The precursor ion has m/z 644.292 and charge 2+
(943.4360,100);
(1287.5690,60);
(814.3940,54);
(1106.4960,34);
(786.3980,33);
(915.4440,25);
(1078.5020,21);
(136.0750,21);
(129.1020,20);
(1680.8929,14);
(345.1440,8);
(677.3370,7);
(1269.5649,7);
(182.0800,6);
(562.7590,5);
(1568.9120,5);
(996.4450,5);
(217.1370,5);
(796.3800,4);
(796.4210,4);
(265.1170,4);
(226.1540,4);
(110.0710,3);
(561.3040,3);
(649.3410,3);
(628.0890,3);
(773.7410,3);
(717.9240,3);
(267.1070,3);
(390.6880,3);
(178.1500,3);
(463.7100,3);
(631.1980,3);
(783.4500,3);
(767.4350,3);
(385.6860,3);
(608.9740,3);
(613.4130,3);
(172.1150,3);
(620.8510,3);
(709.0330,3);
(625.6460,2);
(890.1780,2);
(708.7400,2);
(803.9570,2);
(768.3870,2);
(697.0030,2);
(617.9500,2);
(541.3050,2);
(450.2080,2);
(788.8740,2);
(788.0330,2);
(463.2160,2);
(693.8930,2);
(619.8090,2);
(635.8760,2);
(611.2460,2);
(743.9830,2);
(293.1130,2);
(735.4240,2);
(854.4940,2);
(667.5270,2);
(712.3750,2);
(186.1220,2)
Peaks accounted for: y1+ at 182.0800, y2+ at 345.1440, y4+ at 611.2460, y7+ at 996.4450, y8++ at 562.7590, b5+ at 677.3370, b6+ at 814.3940, b7+ at 943.4360, b8+ at 1106.4960, b6-H2O+ at 796.3800, b7-H2O++ at 463.2160, b7-NH3++ at 463.7100, a5+ at 649.3410, a6+ at 786.3980, a7+ at 915.4440, a8+ at 1078.5020, p+ at 1287.5690, EY-CO internal at 265.1170, HE internal at 267.1070, EY internal at 293.1130, imm. H at 110.0710, imm. Y at 136.0750
Possible peptides: {"YQRQTHEYY": "99%"}
Modified residues: none; Formula: C58H78N16O18; Calculated monoisotopic mass: 1286.5680 Da; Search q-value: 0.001; Protein: Transcription factor PU.1 (SPI1, P17947); Protein positions: 28-36; Precursor neutral mass: 1286.569 Da

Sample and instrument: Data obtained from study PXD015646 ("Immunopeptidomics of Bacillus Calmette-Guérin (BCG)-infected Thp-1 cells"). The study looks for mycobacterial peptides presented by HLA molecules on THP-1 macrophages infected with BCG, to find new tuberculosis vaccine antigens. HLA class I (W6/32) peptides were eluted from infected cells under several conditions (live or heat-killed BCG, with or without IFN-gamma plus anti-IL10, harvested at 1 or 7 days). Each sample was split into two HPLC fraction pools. Sample conditions: organism: Homo sapiens infected with Mycobacterium bovis BCG; strain: THP-1; material: macrophage-like cells (PMA-differentiated); treatment: infection with BCG-GFP; extract: HLA class I-bound peptides (W6/32 immunoprecipitation); fraction: pooled even HPLC fractions. Proteolytic digestion was not part of the sample preparation. The data come from Orbitrap Fusion Lumos.